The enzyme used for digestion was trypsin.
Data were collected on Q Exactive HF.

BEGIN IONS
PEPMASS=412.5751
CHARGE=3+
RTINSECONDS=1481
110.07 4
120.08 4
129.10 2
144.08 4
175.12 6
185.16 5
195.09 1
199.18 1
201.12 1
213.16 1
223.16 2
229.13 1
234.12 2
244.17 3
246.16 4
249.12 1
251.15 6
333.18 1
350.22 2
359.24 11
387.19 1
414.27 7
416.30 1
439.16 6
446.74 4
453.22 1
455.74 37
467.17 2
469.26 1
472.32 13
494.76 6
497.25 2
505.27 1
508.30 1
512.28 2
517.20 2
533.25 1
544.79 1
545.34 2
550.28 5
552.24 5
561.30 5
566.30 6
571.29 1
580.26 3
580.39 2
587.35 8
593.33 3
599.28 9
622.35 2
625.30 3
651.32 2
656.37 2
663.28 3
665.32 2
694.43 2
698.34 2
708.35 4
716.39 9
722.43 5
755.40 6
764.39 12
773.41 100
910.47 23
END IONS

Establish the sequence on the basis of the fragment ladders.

The precursor has m/z 412.5751 and charge 3+, which gives a neutral mass of 1234.703 Da.

y series, C-terminal end first, starting from the mass of water plus a proton (19.018):
y1 175.12: +156.10 = R
y2 246.16: +71.04 = A
y3 359.24: +113.08 = L/I
y4 472.32: +113.08 = L/I
y5 587.35: +115.03 = D
y6 716.39: +129.04 = E
y7 773.41: +57.02 = G
y8 910.47: +137.06 = H
Going from the last y ion to the whole peptide (MH+): 325.24 = a gap, not read here

b series, reading in from the N-terminus, initial value a proton (1.007):
b2 213.16: +212.15 = perhaps L/I + V (order unknown)
b? 764.39: +551.23 = a gap, not read here

Across the two ladders, b 213.16 to the complement of y 910.47: 113.09 = L/I

These steps get as far as <212.15>LHGEDLLAR, leaving the gaps open. Any L could be I.

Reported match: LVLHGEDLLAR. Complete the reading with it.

The gap of 212.15 is LV, calculated 212.152.
Its calculated mass is 1234.703 Da, and the precursor gives 1234.703.

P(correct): 99%
Explained peaks: 110.07 = imm H | 175.12 = y1 | 185.16 = a2 | 195.09 = internal-HG | 213.16 = b2 | 223.16 = internal-LH-CO | 246.16 = y2 | 251.15 = internal-LH | 350.22 = internal-VLH | 359.24 = y3 | 439.16 = internal-HGED | 446.74 = y8-H2O^2 | 455.74 = y8^2 | 472.32 = y4 | 512.28 = y9^2 | 587.35 = y5 | 716.39 = y6 | 755.40 = y7-H2O | 764.39 = b7 | 773.41 = y7 | 910.47 = y8